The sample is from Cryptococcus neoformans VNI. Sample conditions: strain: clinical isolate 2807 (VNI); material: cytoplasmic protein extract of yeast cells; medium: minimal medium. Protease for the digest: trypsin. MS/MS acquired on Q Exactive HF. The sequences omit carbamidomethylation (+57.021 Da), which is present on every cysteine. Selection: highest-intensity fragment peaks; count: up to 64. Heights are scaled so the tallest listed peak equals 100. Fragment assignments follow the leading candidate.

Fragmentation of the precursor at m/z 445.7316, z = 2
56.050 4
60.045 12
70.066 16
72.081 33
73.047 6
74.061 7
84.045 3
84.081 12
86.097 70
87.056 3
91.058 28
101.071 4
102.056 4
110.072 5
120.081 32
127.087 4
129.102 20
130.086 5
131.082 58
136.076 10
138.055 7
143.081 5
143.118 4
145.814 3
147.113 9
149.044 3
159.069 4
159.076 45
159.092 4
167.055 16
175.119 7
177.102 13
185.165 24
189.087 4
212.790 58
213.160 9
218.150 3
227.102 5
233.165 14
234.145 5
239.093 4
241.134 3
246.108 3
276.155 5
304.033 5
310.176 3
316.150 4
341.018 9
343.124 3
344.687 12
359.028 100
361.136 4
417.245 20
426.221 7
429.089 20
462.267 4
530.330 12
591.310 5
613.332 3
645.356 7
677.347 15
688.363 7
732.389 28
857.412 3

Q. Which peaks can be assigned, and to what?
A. 175.119 -> y1 +R | 417.245 -> y3 +LE | 530.330 -> y4 +I | 645.356 -> y5 +D | 732.389 -> y6 +S | 159.076 -> b2 +SA | 246.108 -> b3 +S | 361.136 -> b4 +D | 343.124 -> b4-H2O | 60.045 -> a1 | 131.082 -> a2 | 316.150 -> internal SDI | 84.045 -> E-H2O immonium | 86.097 -> L/I immonium | 102.056 -> E immonium

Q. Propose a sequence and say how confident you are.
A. SASDILER
Reliability: 0.99

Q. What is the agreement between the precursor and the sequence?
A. Calculated m/z: 445.7325; error: -2.1 ppm.

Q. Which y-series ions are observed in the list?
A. y1, y3, y4, y5 and y6.

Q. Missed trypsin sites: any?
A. No missed cleavages.

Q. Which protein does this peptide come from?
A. Small ribosomal subunit protein mS35 (CNAG_01797, J9VZC3), residues 186 to 193.